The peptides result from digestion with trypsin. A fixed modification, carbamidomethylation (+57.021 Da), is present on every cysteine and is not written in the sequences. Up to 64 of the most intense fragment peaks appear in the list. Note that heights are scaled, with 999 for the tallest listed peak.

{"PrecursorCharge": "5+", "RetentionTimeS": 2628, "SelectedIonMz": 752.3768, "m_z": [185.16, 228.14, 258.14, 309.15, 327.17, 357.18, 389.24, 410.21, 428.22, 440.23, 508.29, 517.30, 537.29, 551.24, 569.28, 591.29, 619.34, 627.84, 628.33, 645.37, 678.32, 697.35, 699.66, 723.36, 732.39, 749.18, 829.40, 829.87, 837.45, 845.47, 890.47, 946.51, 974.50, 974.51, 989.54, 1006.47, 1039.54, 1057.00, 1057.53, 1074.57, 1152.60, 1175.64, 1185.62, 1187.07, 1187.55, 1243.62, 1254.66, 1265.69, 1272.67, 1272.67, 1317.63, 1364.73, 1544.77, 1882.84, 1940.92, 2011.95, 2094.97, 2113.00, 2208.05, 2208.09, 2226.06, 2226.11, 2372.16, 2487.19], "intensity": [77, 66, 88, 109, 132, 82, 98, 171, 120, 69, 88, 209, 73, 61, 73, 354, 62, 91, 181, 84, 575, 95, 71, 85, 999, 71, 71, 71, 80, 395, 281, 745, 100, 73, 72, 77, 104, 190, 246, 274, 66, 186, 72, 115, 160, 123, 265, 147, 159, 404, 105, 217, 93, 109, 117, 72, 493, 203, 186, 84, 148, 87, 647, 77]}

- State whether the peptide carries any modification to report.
  Yes. What should be reported: oxidation on M23.

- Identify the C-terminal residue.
  K (lysine).

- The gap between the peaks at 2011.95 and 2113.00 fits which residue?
  The step is 101.05; threonine (T) has residue mass 101.05 and matches it.

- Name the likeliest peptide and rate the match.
  VISHAISEHVEDAGVHSGDATLM[Oxidation]LPTQTISQGAIEK [confident, 99%]

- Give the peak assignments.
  [(389.24, "y3"), (517.30, "y5"), (645.37, "y6"), (732.39, "y7"), (845.47, "y8"), (946.51, "y9"), (1074.57, "y10"), (1175.64, "y11"), (1272.67, "y12"), (1185.62, "y23²⁺"), (508.29, "b5"), (837.45, "b8"), (974.50, "b9"), (537.29, "b10²⁺"), (1317.63, "b12"), (723.36, "b14²⁺"), (1544.77, "b15"), (1940.92, "b19"), (2011.95, "b20"), (1006.47, "b20²⁺"), (2113.00, "b21"), (1057.00, "b21²⁺"), (2226.06, "b22"), (1187.07, "b23²⁺"), (1243.62, "b24²⁺"), (829.40, "b24³⁺"), (258.14, "y2-H2O"), (628.33, "y6-NH3"), (1057.53, "y10-NH3"), (1254.66, "y12-H2O"), (627.84, "y12-H2O²⁺"), (410.21, "b8-H2O²⁺"), (2094.97, "b21-H2O"), (2208.05, "b22-H2O"), (185.16, "a2"), (228.14, "int AGV"), (327.17, "int PTQ"), (428.22, "int PTQT")]

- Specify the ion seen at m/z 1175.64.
  The signal at m/z 1175.64 is annotated y11: the last 11 residues (TQTISQGAIEK), charge 1+.

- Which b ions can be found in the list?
  b5, b8, b9, b10, b12, b14, b15, b19, b20, b21, b22, b23 and b24.